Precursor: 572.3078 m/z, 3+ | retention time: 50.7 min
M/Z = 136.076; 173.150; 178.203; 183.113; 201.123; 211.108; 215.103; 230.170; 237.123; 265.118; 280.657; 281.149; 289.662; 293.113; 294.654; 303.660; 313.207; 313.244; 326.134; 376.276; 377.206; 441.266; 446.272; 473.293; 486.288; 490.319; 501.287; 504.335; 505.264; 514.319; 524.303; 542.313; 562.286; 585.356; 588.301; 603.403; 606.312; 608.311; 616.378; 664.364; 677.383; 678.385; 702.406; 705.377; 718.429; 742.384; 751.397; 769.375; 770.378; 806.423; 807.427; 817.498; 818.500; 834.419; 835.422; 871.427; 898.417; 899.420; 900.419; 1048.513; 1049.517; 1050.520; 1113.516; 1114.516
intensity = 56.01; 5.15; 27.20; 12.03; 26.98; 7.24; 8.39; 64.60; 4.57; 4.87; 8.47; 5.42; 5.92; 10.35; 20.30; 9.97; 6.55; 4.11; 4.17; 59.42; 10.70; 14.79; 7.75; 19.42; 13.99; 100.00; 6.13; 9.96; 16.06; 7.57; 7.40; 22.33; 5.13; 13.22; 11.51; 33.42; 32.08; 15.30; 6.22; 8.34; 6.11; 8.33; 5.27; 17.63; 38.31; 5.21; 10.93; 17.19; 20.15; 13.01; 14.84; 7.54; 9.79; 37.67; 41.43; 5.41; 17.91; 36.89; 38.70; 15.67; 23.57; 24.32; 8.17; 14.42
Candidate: [TMT6plex]-M[Oxidation]QTYEVDLNK[TMT6plex] (0.99)
PTMs: a TMT 6/10/11-plex tag on the N-terminus, oxidation on M1 and a TMT 6/10/11-plex tag on K10
Elemental formula: C69[13C]8H125N15[15N]2O24S
Precursor error: +0.1 ppm
Bond coverage: 9 of 9
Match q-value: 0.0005
Organism: Mus musculus
Measured neutral mass: 1713.902 Da
Stretches of unproven order: none
Identified fragments: y1 = 376.276, y2 = 490.319, y3 = 603.403, y4 = 718.429, y5 = 817.498, b1 = 377.206, b2 = 505.264, b3 = 606.312, b4 = 769.375, b5 = 898.417, y2-NH3 = 473.293, b2-CH4SO = 441.266, b3-CH4SO = 542.313, b3-H2O = 588.301, b4-CH4SO = 705.377, b5-CH4SO = 834.419, b7-CH4SO = 1048.513, immonium Y = 136.076, intact tag = 230.170

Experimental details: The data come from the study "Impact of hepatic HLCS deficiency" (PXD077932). In terms of species, the sample is from Mus musculus. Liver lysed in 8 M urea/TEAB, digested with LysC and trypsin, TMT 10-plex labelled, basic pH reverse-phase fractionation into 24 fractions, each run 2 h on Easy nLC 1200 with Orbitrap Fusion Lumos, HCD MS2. Recorded for this sample: run type: fraction series; material: liver; genotype: Hlcs floxed; time: 24 h fasted; tmt mix: eGFP-injected control and iCre-injected Hlcs liver knockout; fraction: 15. The digestion used trypsin. For these measurements the instrument was Orbitrap Fusion Lumos and fragmentation was done by HCD.